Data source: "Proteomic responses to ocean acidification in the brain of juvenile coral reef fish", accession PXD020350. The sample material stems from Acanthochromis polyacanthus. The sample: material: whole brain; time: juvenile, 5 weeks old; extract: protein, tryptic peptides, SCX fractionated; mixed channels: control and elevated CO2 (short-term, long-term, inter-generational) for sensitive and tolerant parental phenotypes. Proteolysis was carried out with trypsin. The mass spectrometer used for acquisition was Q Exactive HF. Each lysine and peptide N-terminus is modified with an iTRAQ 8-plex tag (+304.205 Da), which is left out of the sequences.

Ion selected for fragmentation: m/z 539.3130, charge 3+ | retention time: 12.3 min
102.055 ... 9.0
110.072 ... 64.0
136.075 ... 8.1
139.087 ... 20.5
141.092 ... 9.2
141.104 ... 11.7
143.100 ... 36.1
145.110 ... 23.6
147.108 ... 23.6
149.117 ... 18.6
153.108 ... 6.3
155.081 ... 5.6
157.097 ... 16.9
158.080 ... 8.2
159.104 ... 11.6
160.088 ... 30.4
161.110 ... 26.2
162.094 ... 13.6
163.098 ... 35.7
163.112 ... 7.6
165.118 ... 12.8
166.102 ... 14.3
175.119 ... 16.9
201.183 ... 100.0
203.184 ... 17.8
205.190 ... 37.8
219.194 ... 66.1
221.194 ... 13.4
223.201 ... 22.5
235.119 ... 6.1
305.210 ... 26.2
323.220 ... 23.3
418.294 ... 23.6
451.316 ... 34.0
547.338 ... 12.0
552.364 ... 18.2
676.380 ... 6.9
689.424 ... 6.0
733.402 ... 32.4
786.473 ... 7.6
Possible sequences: {"LEEGPPHTK": "very high, 99%"}
Mods: only the fixed ones
Chemical formula: C58[13C]14H118N18[15N]2O21
Theoretical neutral mass: 1614.9191 Da
Precursor mass error: -1.2 ppm
Matched intensity: 27%
Backbone bonds with an ion: 8 of 8
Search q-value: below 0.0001
Measured neutral mass: 1614.917 Da
Residues whose order the peaks leave open: none
Matched peaks: 451.316 is y1, 552.364 is y2, 689.424 is y3, 786.473 is y4, 418.294 is b1, 547.338 is b2, 676.380 is b3, 733.402 is b4, 102.055 is immonium E, 110.072 is immonium H, 305.210 is whole tag